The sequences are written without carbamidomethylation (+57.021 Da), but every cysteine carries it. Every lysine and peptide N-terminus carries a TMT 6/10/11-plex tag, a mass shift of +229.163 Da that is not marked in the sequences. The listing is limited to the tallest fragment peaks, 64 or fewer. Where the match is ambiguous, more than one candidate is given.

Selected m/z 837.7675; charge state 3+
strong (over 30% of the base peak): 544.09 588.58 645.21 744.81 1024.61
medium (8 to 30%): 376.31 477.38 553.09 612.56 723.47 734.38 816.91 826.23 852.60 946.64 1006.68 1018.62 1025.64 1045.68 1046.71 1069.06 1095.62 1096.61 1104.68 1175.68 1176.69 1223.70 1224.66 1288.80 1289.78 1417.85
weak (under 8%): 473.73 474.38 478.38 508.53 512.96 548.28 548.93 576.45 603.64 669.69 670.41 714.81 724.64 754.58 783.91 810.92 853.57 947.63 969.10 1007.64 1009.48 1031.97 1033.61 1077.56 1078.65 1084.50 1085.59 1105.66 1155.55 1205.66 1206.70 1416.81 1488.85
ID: CLSENISAAIQAN(deam)GEM(ox)VTK
Probability correct: 0.90
Could also be: none found
Explained intensity: 69%
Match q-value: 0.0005
Source protein: Exportin-1 (XPO1, O14980)
Location: 723-741
Measured neutral mass: 2510.281 Da
Residues whose order the peaks leave open: C1-I6, N13-G14
Fragment matches:
b12++	744.81
b9++	588.58
y7+	1024.61
b10++	645.21
y7+ isotope	1025.64
y2+	477.38
y8+	1095.62
b10+	1288.80
y8+ isotope	1096.61
b9+	1175.68
y4+	723.47
b6+	946.64
b9+ isotope	1176.69
y9++	612.56
y5+	852.60
y1+	376.31
b8+	1104.68
y9+	1223.70
b8++	553.09
y7-H2O+	1006.68
b6+ isotope	947.63
y3+	576.45
b8+ isotope	1105.66
y8-H2O+	1077.56
b11+	1416.81
y4+ isotope	724.64
y2+ isotope	478.38
y9-NH3+	1206.70
b7+	1033.61
y9-H2O+	1205.66
y7++	512.96
y5+ isotope	853.57

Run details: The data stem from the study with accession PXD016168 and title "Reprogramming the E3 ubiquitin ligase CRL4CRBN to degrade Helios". The origin of the sample is Homo sapiens. Recorded for this sample: run type: fraction series; strain: Jurkat; material: cells; health: T-cell acute lymphoblastic leukemia cell line; time: 4 hours; tmt channels: vehicle (DMSO) x3, ALV1 1 µM, ALV2 1 µM; fraction: 17. The digesting enzyme was trypsin. Spectra from Orbitrap Fusion Lumos, fragmentation method CID. MS2 resolution: low (0.5 m/z tolerance).